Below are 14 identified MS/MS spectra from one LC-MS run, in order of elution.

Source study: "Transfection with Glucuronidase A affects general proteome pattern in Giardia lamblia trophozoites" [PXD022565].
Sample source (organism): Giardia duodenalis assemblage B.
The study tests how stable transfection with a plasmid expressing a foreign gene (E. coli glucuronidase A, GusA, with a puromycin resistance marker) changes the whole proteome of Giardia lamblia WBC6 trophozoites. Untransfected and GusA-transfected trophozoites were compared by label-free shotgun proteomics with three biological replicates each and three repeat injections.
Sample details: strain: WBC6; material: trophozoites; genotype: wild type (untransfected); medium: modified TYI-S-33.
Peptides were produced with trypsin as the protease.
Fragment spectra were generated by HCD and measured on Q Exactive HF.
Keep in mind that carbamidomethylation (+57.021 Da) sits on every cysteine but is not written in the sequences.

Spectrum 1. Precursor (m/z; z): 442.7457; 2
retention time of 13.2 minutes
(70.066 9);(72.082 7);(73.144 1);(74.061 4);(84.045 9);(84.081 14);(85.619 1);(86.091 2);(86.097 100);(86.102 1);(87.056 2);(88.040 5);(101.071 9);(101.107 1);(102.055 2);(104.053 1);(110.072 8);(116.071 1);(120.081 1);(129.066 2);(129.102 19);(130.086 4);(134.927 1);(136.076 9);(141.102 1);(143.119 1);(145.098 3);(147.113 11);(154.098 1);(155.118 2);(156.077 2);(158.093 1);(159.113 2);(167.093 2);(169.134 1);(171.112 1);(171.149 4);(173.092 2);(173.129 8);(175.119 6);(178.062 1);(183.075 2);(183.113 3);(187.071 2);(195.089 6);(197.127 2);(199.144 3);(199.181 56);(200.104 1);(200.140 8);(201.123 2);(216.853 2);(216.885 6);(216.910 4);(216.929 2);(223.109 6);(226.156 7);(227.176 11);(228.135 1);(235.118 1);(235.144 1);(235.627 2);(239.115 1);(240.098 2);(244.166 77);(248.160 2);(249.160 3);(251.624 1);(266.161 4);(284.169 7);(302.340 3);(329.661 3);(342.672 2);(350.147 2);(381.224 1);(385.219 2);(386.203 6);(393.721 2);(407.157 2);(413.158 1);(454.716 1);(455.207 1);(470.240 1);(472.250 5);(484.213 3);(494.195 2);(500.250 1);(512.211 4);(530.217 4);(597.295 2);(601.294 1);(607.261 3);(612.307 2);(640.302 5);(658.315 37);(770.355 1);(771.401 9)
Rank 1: LLGESTHK
How sure: near certain, 99%
Fragment assignments: 147.113 is y1, 284.169 is y2, 385.219 is y3, 472.250 is y4, 601.294 is y5, 658.315 is y6, 329.661 is y6++, 771.401 is y7, 386.203 is y7++, 227.176 is b2, 129.102 is y1-H2O, 130.086 is y1-NH3, 266.161 is y2-H2O, 640.302 is y6-H2O, 199.181 is a2, 143.119 is internal LG-CO, 171.112 is internal LG, 187.071 is internal GE, 239.115 is internal TH, 74.061 is T immonium, 84.045 is E-H2O immonium, 84.081 is K-NH3 immonium, 86.097 is L/I immonium, 101.107 is K immonium, 102.055 is E immonium, 110.072 is H immonium

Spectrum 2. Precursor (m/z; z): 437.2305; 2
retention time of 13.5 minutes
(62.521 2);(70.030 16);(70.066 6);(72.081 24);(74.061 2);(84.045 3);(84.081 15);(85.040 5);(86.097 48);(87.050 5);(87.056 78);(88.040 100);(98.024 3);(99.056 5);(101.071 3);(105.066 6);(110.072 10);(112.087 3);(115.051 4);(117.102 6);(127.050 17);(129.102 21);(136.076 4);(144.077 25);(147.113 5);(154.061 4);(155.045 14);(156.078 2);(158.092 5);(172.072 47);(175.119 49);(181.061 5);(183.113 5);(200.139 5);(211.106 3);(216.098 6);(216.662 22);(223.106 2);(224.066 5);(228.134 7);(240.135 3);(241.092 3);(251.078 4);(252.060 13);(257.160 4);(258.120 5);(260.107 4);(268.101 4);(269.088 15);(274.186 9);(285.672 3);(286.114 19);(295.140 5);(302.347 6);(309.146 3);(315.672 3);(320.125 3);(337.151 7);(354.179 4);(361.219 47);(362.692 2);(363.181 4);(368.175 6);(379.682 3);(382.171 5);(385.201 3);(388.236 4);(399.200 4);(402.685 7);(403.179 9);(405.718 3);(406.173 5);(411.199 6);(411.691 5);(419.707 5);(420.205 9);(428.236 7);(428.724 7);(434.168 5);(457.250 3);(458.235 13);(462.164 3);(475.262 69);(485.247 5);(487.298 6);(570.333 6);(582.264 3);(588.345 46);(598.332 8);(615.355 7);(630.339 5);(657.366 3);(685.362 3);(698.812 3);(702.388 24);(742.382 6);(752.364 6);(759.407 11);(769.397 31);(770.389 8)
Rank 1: NGNLNSVR
How sure: near certain, 99%
Fragment assignments: 175.119 is y1, 274.186 is y2, 361.219 is y3, 475.262 is y4, 588.345 is y5, 702.388 is y6, 759.407 is y7, 172.072 is b2, 286.114 is b3, 399.200 is b4, 158.092 is y1-NH3, 257.160 is y2-NH3, 457.250 is y4-H2O, 458.235 is y4-NH3, 570.333 is y5-H2O, 285.672 is y5-H2O++, 685.362 is y6-NH3, 742.382 is y7-NH3, 154.061 is b2-H2O, 155.045 is b2-NH3, 268.101 is b3-H2O, 269.088 is b3-NH3, 382.171 is b4-NH3, 582.264 is b6-H2O, 87.056 is a1, 144.077 is a2, 258.120 is a3, 200.139 is internal NL-CO, 228.134 is internal NL, 72.081 is V immonium, 86.097 is L/I immonium, 112.087 is R-NH3 immonium

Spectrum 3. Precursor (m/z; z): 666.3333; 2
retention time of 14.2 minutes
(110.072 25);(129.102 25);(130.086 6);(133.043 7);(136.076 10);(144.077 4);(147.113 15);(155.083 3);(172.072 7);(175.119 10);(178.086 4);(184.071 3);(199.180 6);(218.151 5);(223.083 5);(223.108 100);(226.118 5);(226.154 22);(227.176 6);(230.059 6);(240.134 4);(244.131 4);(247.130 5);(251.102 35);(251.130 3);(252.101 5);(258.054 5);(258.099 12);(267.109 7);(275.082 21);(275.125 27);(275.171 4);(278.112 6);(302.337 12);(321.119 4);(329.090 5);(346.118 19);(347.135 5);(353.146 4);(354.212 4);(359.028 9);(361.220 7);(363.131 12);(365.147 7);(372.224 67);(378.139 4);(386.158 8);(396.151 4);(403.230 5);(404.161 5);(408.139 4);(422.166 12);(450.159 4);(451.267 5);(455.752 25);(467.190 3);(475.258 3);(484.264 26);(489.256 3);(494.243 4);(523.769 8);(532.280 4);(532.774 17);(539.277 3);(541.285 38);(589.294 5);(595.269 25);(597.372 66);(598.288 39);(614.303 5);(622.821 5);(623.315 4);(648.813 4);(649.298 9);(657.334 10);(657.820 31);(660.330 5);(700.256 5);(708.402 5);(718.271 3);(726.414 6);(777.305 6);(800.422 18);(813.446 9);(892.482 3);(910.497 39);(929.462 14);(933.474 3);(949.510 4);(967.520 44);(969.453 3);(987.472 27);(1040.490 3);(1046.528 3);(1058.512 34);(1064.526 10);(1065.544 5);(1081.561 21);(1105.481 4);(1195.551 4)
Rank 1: SYNGPSEPKPGAK
How sure: near certain, 99%
Fragment assignments: 147.113 is y1, 218.151 is y2, 275.171 is y3, 372.224 is y4, 597.372 is y6, 726.414 is y7, 813.446 is y8, 910.497 is y9, 455.752 is y9++, 967.520 is y10, 484.264 is y10++, 1081.561 is y11, 541.285 is y11++, 622.821 is y12++, 251.102 is b2, 365.147 is b3, 422.166 is b4, 129.102 is y1-H2O, 130.086 is y1-NH3, 354.212 is y4-H2O, 708.402 is y7-H2O, 892.482 is y9-H2O, 949.510 is y10-H2O, 475.258 is y10-H2O++, 532.280 is y11-H2O++, 532.774 is y11-NH3++, 614.303 is y12-NH3++, 347.135 is b3-H2O, 404.161 is b4-H2O, 718.271 is b7-NH3, 223.108 is a2, 657.334 is precursor-H2O++, 657.820 is precursor-NH3++, 144.077 is internal NG-CO, 155.083 is internal GP, 172.072 is internal NG, 226.118 is internal PGA, 226.154 is internal PK, 278.112 is internal YN, 451.267 is internal PKPGA, 136.076 is Y immonium
Probable co-eluting peptide: CNAPTEAADANAK/2 at m/z 666.79, with 275.082 is b2, 346.118 is b3, 403.230 is y4, 589.294 is y6, 660.330 is y7, 987.472 is y10, 1058.512 is y11

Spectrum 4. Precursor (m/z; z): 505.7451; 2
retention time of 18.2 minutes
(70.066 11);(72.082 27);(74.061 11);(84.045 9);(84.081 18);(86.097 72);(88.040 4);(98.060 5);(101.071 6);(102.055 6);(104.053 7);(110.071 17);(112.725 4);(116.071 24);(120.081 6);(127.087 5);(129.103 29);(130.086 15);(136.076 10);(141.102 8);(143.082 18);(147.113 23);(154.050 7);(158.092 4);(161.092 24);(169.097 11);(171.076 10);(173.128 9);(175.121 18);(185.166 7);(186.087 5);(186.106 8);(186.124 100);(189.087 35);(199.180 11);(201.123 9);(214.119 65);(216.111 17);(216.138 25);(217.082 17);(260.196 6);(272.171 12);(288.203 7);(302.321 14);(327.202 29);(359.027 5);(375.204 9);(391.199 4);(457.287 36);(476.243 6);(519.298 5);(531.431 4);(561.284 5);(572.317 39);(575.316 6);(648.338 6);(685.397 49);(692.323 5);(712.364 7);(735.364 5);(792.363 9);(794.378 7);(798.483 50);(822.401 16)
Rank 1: STSSEMGALK
How sure: near certain, 99%
Fragment assignments: 147.113 is y1, 260.196 is y2, 519.298 is y5, 648.338 is y6, 735.364 is y7, 822.401 is y8, 189.087 is b2, 129.103 is y1-H2O, 130.086 is y1-NH3, 171.076 is b2-H2O, 161.092 is a2, 74.061 is T immonium, 84.045 is E-H2O immonium, 84.081 is K-NH3 immonium, 86.097 is L/I immonium, 102.055 is E immonium, 104.053 is M immonium
Probable co-eluting peptide: NVLIDGKPR/2 at m/z 506.30, with 214.119 is b2, 272.171 is y2, 327.202 is b3, 457.287 is y4, 572.317 is y5, 685.397 is y6, 798.483 is y7

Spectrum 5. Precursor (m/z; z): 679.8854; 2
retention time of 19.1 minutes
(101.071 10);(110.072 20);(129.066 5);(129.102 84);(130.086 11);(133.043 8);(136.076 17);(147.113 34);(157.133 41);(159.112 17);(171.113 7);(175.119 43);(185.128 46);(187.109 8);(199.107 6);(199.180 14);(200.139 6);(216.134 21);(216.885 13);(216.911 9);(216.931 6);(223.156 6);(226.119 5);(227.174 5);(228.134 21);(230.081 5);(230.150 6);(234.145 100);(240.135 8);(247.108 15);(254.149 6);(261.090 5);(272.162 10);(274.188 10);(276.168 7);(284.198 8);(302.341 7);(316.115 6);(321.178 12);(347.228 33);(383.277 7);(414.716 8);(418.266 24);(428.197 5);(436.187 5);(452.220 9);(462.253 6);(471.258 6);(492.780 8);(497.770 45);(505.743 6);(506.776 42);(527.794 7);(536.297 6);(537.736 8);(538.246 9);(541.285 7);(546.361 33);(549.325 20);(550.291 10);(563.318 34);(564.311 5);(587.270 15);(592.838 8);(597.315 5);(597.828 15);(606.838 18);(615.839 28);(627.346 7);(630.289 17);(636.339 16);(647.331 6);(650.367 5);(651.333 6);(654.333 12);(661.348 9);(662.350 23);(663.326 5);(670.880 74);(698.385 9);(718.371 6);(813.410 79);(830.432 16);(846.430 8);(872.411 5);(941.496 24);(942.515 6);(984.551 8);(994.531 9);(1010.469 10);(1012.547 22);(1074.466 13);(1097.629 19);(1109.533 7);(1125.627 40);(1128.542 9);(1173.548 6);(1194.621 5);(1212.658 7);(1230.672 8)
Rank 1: LIRDEADKALSK
How sure: near certain, 99%
Fragment assignments: 147.113 is y1, 234.145 is y2, 347.228 is y3, 418.266 is y4, 546.361 is y5, 227.174 is b2, 383.277 is b3, 627.346 is b5, 698.385 is b6, 813.410 is b7, 941.496 is b8, 471.258 is b8++, 1012.547 is b9, 506.776 is b9++, 1125.627 is b10, 563.318 is b10++, 1212.658 is b11, 606.838 is b11++, 129.102 is y1-H2O, 130.086 is y1-NH3, 216.134 is y2-H2O, 462.253 is b8-H2O++, 994.531 is b9-H2O, 497.770 is b9-H2O++, 597.828 is b11-H2O++, 199.180 is a2, 984.551 is a9, 1097.629 is a10, 670.880 is precursor-H2O++, 157.133 is internal AL-CO, 185.128 is internal AL, 200.139 is internal KA, 254.149 is internal ALS-H2O, 272.162 is internal ALS, 316.115 is internal DEA

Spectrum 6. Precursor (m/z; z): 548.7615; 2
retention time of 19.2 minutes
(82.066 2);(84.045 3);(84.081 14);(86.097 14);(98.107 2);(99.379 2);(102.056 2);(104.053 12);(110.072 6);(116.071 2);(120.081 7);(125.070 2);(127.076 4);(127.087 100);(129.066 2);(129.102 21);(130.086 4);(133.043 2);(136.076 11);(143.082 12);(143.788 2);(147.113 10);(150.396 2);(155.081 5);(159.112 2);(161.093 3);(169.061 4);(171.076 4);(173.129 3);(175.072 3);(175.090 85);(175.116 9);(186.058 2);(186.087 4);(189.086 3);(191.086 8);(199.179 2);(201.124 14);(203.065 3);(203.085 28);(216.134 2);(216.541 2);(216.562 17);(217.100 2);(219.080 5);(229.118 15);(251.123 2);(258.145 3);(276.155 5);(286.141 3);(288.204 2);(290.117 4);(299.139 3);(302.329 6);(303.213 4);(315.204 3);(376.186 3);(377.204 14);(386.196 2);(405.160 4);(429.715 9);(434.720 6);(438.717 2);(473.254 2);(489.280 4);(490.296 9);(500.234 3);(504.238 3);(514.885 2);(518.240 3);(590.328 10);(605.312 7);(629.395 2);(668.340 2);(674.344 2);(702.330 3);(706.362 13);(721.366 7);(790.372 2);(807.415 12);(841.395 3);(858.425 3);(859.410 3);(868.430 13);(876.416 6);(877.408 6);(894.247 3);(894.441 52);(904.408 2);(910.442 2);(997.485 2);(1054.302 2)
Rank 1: AMSTTDLTEK
How sure: near certain, 99%
Fragment assignments: 147.113 is y1, 276.155 is y2, 377.204 is y3, 605.312 is y5, 706.362 is y6, 807.415 is y7, 894.441 is y8, 203.085 is b2, 290.117 is b3, 129.102 is y1-H2O, 130.086 is y1-NH3, 258.145 is y2-H2O, 877.408 is y8-NH3, 438.717 is y8-H2O++, 504.238 is y9-H2O++, 175.090 is a2, 161.093 is internal ST-CO, 171.076 is internal ST-H2O, 189.086 is internal ST, 191.086 is internal MS-CO, 201.124 is internal DL-CO, 219.080 is internal MS, 229.118 is internal DL, 405.160 is internal STTD, 84.045 is E-H2O immonium, 84.081 is K-NH3 immonium, 86.097 is L/I immonium, 102.056 is E immonium, 104.053 is M immonium

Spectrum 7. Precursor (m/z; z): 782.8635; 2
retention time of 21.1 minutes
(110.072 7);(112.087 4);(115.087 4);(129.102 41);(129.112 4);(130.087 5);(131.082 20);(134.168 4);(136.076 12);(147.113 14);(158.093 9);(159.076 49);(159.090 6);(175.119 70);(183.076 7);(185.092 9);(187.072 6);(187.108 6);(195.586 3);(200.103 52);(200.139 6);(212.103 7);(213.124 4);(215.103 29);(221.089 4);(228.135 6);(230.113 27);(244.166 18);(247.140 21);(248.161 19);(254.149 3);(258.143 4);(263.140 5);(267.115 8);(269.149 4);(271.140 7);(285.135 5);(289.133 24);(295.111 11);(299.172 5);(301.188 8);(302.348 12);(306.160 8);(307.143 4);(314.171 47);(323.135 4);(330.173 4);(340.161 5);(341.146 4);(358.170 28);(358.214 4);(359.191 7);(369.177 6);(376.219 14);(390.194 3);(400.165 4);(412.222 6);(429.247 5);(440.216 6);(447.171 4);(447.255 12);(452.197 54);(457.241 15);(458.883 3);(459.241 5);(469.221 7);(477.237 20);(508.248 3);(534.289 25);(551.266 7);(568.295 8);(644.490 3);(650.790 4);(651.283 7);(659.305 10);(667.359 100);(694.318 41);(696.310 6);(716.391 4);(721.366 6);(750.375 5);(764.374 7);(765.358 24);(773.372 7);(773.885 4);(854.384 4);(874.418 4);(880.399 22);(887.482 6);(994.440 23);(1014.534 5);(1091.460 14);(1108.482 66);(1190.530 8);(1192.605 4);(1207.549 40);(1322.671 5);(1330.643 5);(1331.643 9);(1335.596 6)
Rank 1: SAAQVNNWCSAQTK
How sure: near certain, 99%
Fragment assignments: 147.113 is y1, 248.161 is y2, 376.219 is y3, 447.255 is y4, 534.289 is y5, 694.318 is y6, 880.399 is y7, 994.440 is y8, 1108.482 is y9, 1207.549 is y10, 1335.596 is y11, 159.076 is b2, 230.113 is b3, 358.170 is b4, 457.241 is b5, 129.102 is y1-H2O, 130.087 is y1-NH3, 359.191 is y3-NH3, 429.247 is y4-H2O, 1091.460 is y9-NH3, 1190.530 is y10-NH3, 659.305 is y11-H2O++, 212.103 is b3-H2O, 340.161 is b4-H2O, 341.146 is b4-NH3, 440.216 is b5-NH3, 854.384 is b8-NH3, 131.082 is a2, 271.140 is internal AAQ, 299.172 is internal AQV, 159.090 is W immonium

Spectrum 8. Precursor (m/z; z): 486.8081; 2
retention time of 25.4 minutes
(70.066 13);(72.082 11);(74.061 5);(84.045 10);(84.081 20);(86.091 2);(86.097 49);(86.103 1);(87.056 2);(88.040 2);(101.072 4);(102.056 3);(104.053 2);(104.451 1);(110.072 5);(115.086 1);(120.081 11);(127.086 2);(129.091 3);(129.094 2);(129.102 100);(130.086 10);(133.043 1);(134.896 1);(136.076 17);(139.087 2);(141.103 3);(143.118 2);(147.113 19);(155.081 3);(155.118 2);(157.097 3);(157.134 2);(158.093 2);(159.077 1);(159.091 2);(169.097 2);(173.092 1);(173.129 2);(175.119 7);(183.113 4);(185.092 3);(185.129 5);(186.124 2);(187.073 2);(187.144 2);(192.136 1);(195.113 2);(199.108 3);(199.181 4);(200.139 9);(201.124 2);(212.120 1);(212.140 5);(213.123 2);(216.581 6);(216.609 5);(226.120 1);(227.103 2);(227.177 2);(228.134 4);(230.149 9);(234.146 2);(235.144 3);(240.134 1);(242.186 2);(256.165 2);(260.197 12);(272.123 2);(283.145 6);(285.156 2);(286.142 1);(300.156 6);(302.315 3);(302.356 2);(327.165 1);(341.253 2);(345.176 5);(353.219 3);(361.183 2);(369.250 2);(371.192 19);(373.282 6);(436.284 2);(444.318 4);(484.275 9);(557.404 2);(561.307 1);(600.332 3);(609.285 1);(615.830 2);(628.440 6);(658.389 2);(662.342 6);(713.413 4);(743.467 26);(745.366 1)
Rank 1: TKDALAIIK
How sure: near certain, 99%
Fragment assignments: 147.113 is y1, 260.197 is y2, 373.282 is y3, 444.318 is y4, 557.404 is y5, 628.440 is y6, 743.467 is y7, 436.284 is y8++, 230.149 is b2, 345.176 is b3, 600.332 is b6, 713.413 is b7, 129.102 is y1-H2O, 130.086 is y1-NH3, 242.186 is y2-H2O, 212.140 is b2-H2O, 213.123 is b2-NH3, 327.165 is b3-H2O, 74.061 is a1, 256.165 is internal ALA, 300.156 is internal DAL, 369.250 is internal ALAI, 371.192 is internal DALA, 84.081 is K-NH3 immonium, 86.097 is L/I immonium, 88.040 is D immonium

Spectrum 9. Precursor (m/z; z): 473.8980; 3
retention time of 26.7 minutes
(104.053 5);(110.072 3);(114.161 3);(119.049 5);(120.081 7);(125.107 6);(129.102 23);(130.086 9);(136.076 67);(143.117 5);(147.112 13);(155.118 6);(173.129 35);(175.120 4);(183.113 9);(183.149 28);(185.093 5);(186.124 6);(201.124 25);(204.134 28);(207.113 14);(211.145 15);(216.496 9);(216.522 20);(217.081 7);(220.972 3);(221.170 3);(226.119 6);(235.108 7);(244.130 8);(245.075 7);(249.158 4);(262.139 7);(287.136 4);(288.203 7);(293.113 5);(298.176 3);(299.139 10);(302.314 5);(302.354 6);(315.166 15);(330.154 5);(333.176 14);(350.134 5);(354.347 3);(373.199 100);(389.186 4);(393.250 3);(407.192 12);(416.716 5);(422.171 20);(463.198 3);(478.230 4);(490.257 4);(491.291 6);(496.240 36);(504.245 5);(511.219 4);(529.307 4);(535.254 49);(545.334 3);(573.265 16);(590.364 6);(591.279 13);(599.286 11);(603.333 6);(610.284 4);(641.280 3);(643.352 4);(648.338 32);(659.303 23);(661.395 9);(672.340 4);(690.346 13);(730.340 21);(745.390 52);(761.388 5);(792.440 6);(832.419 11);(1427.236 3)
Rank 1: DKYPSVAYYEGK
How sure: near certain, 99%
Fragment assignments: 147.112 is y1, 204.134 is y2, 333.176 is y3, 496.240 is y4, 659.303 is y5, 330.154 is y5++, 730.340 is y6, 244.130 is b2, 407.192 is b3, 504.245 is b4, 591.279 is b5, 690.346 is b6, 761.388 is b7, 129.102 is y1-H2O, 130.086 is y1-NH3, 186.124 is y2-H2O, 315.166 is y3-H2O, 478.230 is y4-H2O, 226.119 is b2-H2O, 389.186 is b3-H2O, 573.265 is b5-H2O, 287.136 is b5-H2O++, 672.340 is b6-H2O, 535.254 is b9-H2O++, 350.134 is internal YEG, 136.076 is Y immonium
Probable co-eluting peptide: LSPLLCDK/2 at m/z 473.26, with 201.124 is b2, 262.139 is y2, 298.176 is b3, 422.171 is y3, 648.338 is y5, 745.390 is y6, 832.419 is y7

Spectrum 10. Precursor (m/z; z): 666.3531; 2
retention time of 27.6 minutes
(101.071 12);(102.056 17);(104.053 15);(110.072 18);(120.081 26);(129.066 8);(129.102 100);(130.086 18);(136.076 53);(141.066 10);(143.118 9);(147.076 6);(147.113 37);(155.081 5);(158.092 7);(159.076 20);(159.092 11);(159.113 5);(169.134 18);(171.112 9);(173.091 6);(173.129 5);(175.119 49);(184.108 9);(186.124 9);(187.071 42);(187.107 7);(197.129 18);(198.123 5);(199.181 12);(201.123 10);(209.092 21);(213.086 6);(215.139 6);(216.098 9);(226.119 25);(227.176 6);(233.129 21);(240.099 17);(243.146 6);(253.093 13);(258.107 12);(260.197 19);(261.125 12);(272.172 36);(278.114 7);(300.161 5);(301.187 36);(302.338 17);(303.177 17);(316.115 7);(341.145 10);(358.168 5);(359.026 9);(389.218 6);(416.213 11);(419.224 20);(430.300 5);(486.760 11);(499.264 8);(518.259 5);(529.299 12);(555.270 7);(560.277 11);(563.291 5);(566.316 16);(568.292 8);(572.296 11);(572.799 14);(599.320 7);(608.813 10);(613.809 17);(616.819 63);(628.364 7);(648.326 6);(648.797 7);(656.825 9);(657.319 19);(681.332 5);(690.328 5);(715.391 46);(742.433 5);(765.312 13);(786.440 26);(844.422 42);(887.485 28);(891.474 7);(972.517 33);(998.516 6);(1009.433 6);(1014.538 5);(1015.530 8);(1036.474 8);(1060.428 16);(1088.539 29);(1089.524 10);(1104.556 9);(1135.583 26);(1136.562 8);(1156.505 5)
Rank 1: VPYKEYTYLR
How sure: near certain, 99%
Fragment assignments: 175.119 is y1, 844.422 is y6, 972.517 is y7, 486.760 is y7++, 1135.583 is y8, 568.292 is y8++, 616.819 is y9++, 197.129 is b2, 158.092 is y1-NH3, 599.320 is b5-H2O, 300.161 is b5-H2O++, 169.134 is a2, 389.218 is internal PYK, 518.259 is internal PYKE, 102.056 is E immonium, 136.076 is Y immonium

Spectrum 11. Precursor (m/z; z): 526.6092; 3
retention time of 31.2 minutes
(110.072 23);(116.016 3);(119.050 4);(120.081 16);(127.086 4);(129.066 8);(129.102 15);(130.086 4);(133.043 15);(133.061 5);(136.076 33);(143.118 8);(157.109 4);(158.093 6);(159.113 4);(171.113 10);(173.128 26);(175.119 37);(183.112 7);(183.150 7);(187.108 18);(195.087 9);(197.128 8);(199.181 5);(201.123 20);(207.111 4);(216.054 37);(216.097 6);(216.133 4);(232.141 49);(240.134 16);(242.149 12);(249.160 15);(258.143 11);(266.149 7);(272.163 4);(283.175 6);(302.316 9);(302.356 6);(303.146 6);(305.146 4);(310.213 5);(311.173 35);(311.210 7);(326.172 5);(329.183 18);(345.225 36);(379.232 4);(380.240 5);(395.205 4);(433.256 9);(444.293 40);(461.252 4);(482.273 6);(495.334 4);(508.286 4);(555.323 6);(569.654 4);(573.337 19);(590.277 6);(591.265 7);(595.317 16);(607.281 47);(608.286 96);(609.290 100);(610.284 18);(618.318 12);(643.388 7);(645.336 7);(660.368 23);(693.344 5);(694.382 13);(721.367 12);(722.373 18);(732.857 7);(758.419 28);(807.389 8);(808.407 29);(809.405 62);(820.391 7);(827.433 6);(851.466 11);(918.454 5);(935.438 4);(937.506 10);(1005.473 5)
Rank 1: LYRPLDCSEVGIR
How sure: near certain, 99%
Fragment assignments: 175.119 is y1, 345.225 is y3, 444.293 is y4, 573.337 is y5, 660.368 is y6, 820.391 is y7, 935.438 is y8, 732.857 is y12++, 433.256 is b3, 643.388 is b5, 758.419 is b6, 918.454 is b7, 1005.473 is b8, 157.109 is y1-H2O, 158.093 is y1-NH3, 555.323 is y5-H2O, 608.286 is b10-H2O++, 693.344 is b12-H2O++, 249.160 is a2, 326.172 is internal PLD, 482.273 is internal RPLD, 133.043 is C(cam) immonium, 136.076 is Y immonium

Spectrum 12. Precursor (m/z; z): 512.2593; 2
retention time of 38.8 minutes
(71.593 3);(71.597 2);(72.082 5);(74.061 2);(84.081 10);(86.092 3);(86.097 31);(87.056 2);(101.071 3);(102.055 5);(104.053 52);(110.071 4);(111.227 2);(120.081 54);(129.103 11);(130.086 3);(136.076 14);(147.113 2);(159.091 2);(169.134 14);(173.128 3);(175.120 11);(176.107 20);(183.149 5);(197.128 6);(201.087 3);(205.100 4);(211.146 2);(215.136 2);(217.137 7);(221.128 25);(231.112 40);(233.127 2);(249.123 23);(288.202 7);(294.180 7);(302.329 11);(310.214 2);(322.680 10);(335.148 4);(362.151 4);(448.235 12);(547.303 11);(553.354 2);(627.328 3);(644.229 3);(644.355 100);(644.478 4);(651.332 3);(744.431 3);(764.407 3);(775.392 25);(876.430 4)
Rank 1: FTMPVLCR
How sure: near certain, 99%
Fragment assignments: 175.120 is y1, 335.148 is y2, 448.235 is y3, 547.303 is y4, 644.355 is y5, 322.680 is y5++, 775.392 is y6, 876.430 is y7, 249.123 is b2, 627.328 is y5-NH3, 231.112 is b2-H2O, 362.151 is b3-H2O, 221.128 is a2, 169.134 is internal PV-CO, 197.128 is internal PV, 310.214 is internal PVL, 72.082 is V immonium, 74.061 is T immonium, 86.097 is L/I immonium, 104.053 is M immonium, 120.081 is F immonium

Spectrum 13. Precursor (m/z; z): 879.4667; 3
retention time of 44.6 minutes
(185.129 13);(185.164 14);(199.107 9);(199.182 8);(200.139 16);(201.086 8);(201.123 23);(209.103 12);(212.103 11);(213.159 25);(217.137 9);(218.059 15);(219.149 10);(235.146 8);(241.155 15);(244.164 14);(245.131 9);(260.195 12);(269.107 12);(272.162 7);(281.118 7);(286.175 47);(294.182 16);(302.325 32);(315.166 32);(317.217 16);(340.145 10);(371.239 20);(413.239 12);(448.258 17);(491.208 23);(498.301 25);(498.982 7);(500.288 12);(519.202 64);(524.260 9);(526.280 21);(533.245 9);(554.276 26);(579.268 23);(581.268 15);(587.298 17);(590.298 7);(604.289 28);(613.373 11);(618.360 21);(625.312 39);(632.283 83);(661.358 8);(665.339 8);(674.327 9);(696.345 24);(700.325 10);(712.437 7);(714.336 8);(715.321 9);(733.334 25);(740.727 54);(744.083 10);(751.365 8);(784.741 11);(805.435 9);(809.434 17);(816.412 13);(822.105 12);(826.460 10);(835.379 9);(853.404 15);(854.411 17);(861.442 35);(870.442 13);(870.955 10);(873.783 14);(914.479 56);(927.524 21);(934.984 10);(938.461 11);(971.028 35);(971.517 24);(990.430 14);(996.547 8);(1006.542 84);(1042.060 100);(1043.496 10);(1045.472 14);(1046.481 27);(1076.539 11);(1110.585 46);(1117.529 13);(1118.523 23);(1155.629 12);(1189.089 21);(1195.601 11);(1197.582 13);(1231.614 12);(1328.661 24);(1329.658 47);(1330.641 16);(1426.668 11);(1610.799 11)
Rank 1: TALMHAAIANQGICIRPLAGEMGLK
How sure: very likely, 90%
Fragment assignments: 260.195 is y2, 317.217 is y3, 448.258 is y4, 914.479 is y17++, 971.028 is y18++, 1006.542 is y19++, 1042.060 is y20++, 1110.585 is y21++, 822.105 is y23+++, 286.175 is b3, 554.276 is b5, 625.312 is b6, 696.345 is b7, 809.434 is b8, 590.298 is b12++, 861.442 is b16++, 1189.089 is b23++, 870.442 is y16-NH3++, 526.280 is a5, 873.783 is precursor-NH3+++, 340.145 is internal MHA
Probable co-eluting peptide: TGLTTEDITNVIEPVR/2 at m/z 879.47, with 371.239 is y3, 712.437 is y6, 927.524 is y8, 1155.629 is y10

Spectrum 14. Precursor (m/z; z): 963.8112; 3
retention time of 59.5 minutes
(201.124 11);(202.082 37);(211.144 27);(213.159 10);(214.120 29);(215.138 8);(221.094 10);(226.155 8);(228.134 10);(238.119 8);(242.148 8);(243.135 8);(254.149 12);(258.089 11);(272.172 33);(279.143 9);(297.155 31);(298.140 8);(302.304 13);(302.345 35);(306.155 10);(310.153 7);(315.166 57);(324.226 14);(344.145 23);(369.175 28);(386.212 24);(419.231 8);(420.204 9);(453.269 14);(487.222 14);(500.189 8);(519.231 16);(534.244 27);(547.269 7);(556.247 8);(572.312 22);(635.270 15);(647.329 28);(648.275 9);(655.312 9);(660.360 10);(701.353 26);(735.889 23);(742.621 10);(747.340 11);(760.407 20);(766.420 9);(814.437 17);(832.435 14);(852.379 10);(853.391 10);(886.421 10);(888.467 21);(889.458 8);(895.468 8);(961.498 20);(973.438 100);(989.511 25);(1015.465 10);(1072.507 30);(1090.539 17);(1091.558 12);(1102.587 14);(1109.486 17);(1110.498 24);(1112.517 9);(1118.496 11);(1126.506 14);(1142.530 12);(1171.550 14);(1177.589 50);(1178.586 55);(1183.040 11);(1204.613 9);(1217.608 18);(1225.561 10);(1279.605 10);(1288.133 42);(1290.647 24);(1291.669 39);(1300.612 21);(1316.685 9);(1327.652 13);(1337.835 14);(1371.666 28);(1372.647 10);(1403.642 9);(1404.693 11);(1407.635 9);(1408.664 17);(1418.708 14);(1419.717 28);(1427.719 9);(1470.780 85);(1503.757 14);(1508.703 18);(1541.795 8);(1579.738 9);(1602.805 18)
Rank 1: NSLPLLELAEETAHAEVVPEVESCPR
How sure: near certain, 99%
Fragment assignments: 272.172 is y2, 519.231 is y4, 648.275 is y5, 747.340 is y6, 973.438 is y8, 487.222 is y8++, 1072.507 is y9, 1300.612 is y11, 1371.666 is y12, 1508.703 is y13, 1579.738 is y14, 1126.506 is y20++, 1288.133 is y23++, 202.082 is b2, 315.166 is b3, 1279.605 is y23-NH3++, 297.155 is b3-H2O, 298.140 is b3-NH3, 1177.589 is b22-NH3++, 324.226 is internal LPL, 453.269 is internal PLLE
Probable co-eluting peptide: LDDYGALSEFLESVNPR/2 at m/z 962.97, with 344.145 is b3, 386.212 is y3, 572.312 is y5, 701.353 is y6, 814.437 is y7